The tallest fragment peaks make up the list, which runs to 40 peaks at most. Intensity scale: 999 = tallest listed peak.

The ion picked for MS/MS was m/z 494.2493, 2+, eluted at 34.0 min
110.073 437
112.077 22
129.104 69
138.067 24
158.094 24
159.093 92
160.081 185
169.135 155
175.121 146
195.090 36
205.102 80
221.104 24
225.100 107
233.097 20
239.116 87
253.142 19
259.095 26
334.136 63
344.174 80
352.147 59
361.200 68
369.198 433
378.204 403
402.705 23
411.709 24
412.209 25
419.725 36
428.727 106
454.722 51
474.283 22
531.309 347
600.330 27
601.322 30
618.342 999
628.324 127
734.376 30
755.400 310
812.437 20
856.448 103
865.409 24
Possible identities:
#1 MTHSGLWR | 0.99
Modified residues: none
Chemical formula: C43H66N14O11S
Calculated mass: 986.4756 Da
Intensity explained: 81%
Backbone bonds with an ion: 7 of 7
Observed mass: 986.484 Da
Residues whose order the peaks leave open: none
Peak annotations: 618.342 [y5] | 110.073 [imm H] | 369.198 [y6-H2O(2+)] | 378.204 [y6(2+)] | 531.309 [y4] | 755.400 [y6] | 175.121 [y1] | 225.100 [int(HS)] | 428.727 [y7(2+)] | 856.448 [y7] | 159.093 [imm W] | 239.116 [int(TH)] | 344.174 [y2-NH3] | 205.102 [a2] | 361.200 [y2] | 352.147 [b3-H2O] | 419.725 [y7-H2O(2+)] | 600.330 [y5-H2O] | 221.104 [int(TH-H2O)] | 158.094 [y1-NH3] | 474.283 [y3] | 233.097 [b2]

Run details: Sample origin: Homo sapiens. MS2 fragmentation method: HCD.